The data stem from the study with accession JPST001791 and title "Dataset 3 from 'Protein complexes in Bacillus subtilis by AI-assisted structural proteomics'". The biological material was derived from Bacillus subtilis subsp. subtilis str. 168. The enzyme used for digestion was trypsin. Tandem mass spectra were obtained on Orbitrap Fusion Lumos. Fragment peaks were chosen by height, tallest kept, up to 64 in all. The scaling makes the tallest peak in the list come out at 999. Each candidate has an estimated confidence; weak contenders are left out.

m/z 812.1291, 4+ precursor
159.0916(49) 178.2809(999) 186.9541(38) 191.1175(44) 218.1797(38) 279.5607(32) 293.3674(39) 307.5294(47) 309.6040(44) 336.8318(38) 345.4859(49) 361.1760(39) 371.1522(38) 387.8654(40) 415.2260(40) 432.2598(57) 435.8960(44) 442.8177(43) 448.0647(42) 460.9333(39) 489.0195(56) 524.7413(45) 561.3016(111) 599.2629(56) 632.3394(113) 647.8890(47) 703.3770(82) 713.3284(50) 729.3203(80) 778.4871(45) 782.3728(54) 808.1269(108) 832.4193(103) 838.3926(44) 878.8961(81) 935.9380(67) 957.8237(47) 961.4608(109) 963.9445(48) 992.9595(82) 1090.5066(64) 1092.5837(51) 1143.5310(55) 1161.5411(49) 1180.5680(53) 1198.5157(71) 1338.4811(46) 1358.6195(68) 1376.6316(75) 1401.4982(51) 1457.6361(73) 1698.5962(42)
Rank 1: AFNEDPDTHAVIM[Oxidation]IGEIGGTAEEEAAEWVK
How sure: good
Other possibilities: n/a
Share of listed intensity explained: 35%
Backbone bonds with an ion: 14 of 29
Source protein: Succinate--CoA ligase [ADP-forming] subunit alpha (sucD, P80865)
Protein positions: 194-223
Observed mass: 3244.487 Da
Ion assignments: {"159.0916": "imm W", "191.1175": "a2", "432.2598": "y3", "561.3016": "y4", "599.2629": "b11^2", "632.3394": "y5", "703.3770": "y6", "729.3203": "b13^2", "832.4193": "y7", "838.3926": "y16^2", "878.8961": "b16^2", "961.4608": "y8", "963.9445": "b18^2", "1090.5066": "y9", "1143.5310": "y10-18", "1161.5411": "y10", "1358.6195": "y13-18", "1376.6316": "y13", "1457.6361": "b13"}